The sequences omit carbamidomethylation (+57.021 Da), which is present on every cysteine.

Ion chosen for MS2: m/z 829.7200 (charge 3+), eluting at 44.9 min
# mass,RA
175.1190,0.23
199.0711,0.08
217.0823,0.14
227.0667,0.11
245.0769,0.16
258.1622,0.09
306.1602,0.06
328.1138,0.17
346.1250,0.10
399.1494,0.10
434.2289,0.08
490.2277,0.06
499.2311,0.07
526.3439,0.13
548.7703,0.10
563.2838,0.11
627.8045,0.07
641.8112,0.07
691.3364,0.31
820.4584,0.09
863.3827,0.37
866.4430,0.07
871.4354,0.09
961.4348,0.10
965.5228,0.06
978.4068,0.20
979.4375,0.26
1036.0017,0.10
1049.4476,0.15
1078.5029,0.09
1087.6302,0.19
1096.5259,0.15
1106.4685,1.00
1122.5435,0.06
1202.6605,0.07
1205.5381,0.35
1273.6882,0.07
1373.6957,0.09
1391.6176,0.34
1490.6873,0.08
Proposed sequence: EDTASLDKHVWVGADGDQAWMR
Conf.: 99%
Modified residues: none; Monoisotopic mass: 2486.1285 Da; Error: +3.9 ppm; Matched intensity: 71%; Cleavages seen: 13 of 21; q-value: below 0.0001; Organism: Frankia alni; Stretches of unproven order: E1-D2, S5-H9, G16-D17, Q18-W20
Peak identities:
* 175.1190 = y(1)
* 306.1602 = y(2)
* 691.3364 = y(5)
* 863.3827 = y(7)
* 978.4068 = y(8)
* 1049.4476 = y(9)
* 1106.4685 = y(10)
* 1205.5381 = y(11)
* 1391.6176 = y(12)
* 1490.6873 = y(13)
* 1036.0017 = y(18)^2
* 245.0769 = b(2)
* 346.1250 = b(3)
* 499.2311 = b(9)^2
* 1096.5259 = b(10)
* 548.7703 = b(10)^2
* 641.8112 = b(11)^2
* 227.0667 = b(2)-18
* 328.1138 = b(3)-18
* 399.1494 = b(4)-18
* 490.2277 = b(9)-18^2
* 217.0823 = a(2)

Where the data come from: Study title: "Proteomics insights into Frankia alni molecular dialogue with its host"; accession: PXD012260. The biological source of the sample is Frankia alni ACN14a. Recorded for this sample: strain: ACN14a. Digested with trypsin. Source instrument: Q Exactive.